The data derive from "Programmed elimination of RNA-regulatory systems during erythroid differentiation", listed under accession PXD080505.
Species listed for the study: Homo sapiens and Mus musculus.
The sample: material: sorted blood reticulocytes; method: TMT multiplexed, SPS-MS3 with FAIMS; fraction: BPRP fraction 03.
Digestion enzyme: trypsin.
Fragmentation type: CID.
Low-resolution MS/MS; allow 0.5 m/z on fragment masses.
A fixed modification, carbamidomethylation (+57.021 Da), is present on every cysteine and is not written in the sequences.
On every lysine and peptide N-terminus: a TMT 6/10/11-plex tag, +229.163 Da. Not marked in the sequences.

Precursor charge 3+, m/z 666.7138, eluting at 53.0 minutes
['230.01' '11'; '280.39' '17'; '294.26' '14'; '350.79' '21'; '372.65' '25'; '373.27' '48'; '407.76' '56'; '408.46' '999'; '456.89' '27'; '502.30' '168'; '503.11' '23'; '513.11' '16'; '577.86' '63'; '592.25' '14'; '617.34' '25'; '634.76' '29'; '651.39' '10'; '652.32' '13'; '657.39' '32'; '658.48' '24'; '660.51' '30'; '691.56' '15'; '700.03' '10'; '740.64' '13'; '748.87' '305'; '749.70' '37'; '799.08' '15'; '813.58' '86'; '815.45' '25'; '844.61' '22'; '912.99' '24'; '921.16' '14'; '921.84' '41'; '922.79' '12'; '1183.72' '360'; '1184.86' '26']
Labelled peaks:
y3 +PTR	373.27
y4 +E	502.30
y5 +D	617.34
y7 +NL	844.61
y10 +PLE	1183.72
b2^2 +KL	350.79
b3 +D	815.45
b3^2	408.46
b4^2 +P	456.89
b6^2 +LE	577.86
b9^2 +NLD	748.87
b10^2 +E	813.58
y4 iso1	503.11
y10 iso1	1184.86
First choice: KLDPLENLDEPTR
Match confidence: firm
Error: -0.2 ppm | Intensity explained: 82% | Bonds covered: 7 of 12 | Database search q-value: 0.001 | Species: Mus musculus | Measured neutral mass: 1997.120 Da | Order not fixed by the main ion series: K1-L2, L5-E6, N7-L8, P11-R13